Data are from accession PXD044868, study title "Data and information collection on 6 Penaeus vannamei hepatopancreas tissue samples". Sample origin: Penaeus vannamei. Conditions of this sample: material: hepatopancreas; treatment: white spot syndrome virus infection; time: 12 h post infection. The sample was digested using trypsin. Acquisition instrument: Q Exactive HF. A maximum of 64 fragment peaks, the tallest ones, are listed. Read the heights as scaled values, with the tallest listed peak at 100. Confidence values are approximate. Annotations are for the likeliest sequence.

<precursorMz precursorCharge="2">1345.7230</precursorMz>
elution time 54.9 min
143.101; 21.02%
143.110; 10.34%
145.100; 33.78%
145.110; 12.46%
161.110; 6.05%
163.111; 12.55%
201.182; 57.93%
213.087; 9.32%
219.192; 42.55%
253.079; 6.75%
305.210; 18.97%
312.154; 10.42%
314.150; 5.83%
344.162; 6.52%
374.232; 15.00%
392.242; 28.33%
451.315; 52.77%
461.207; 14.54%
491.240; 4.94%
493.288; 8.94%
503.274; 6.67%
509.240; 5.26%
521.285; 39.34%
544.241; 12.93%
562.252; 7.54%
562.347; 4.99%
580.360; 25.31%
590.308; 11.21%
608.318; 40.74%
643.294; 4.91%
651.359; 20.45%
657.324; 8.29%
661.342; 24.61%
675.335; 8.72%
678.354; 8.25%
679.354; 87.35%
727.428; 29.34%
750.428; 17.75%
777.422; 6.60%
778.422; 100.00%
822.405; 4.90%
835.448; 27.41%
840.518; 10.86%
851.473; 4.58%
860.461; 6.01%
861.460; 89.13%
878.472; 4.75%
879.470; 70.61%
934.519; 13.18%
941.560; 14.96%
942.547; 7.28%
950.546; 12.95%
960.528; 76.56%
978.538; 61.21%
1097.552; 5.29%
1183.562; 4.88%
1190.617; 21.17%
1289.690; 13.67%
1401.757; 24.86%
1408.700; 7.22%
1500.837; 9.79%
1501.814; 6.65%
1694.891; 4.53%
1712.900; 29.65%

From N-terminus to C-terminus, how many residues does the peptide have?
Length: 19 residues.

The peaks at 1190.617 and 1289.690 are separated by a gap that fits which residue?
The distance between the peaks is 99.073, which fits the residue mass of valine (V), 99.068.

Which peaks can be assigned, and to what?
213.087: PD internal, 305.210: whole tag, 312.154: VPD internal, 392.242: b1, 451.315: y1, 493.288: a2, 503.274: b2-H2O, 521.285: b2, 562.252: PSFET internal, 562.347: y2-H2O, 580.360: y2, 590.308: b3-H2O, 608.318: b3, 651.359: a4, 661.342: b4-H2O, 675.335: PSFETL internal, 679.354: b4, 727.428: y3, 750.428: a5, 778.422: b5, 840.518: y4, 851.473: a6, 861.460: b6-H2O, 879.470: b6, 941.560: y5, 950.546: a7, 960.528: b7-H2O, 978.538: b7, 1190.617: b9, 1289.690: b10, 1401.757: y9, 1694.891: y12-H2O, 1712.900: y12

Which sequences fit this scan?
(itraq8)-SESAVTVPDVPSFETLFEK(itraq8)
P(correct): 99%

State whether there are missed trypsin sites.
The peptide contains none.

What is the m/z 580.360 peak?
The ion y2 gives the peak at m/z 580.360; it corresponds to the last 2 residues (EK), charge 1+.